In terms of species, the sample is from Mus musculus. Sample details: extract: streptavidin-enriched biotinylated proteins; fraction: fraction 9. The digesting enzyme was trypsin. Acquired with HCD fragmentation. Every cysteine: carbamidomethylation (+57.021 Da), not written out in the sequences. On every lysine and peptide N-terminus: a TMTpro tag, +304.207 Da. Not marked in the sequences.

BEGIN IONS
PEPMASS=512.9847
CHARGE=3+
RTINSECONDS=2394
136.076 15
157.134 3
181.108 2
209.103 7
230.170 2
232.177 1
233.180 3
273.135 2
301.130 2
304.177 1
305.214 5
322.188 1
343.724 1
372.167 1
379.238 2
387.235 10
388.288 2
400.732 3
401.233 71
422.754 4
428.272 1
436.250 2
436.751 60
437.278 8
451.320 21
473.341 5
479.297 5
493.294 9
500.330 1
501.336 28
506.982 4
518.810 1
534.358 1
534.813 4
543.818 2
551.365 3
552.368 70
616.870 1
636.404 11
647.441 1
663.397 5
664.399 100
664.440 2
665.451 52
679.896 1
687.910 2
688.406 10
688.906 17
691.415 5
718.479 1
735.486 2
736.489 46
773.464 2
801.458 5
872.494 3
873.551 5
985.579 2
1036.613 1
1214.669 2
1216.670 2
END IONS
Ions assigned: y(1) (451.320), y(2) (552.368), y(3) (665.451), y(4) (736.489), y(5) (873.551), y(5)++ (437.278), y(6) (1036.613), y(6)++ (518.810), b(2) (501.336), b(3) (664.399), b(4) (801.458), b(4)++ (401.233), b(5) (872.494), b(5)++ (436.751), b(6) (985.579), b(6)++ (493.294), b(7)++ (543.818), y(2)-H2O (534.358), y(3)-H2O (647.441), y(4)-H2O (718.479), y(5)-H2O++ (428.272), b(7)-H2O++ (534.813), a(2) (473.341), a(3) (636.404), a(4) (773.464), p-H2O+++ (506.982), internal HA-CO (181.108), internal HA (209.103), internal YH-CO (273.135), internal YH (301.130), internal HAI (322.188), internal YHA (372.167), immonium Y (136.076), cleaved tag (305.214)
Sequences that fit:
  PVYHAITK - 0.99
PTMs: only the fixed ones
Elemental formula: C60[13C]14H119N13[15N]4O17
Explained intensity: 85%
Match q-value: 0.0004
Organism: Mus musculus
Precursor neutral mass: 1535.932 Da
Order not shown by the fragments: P1-V2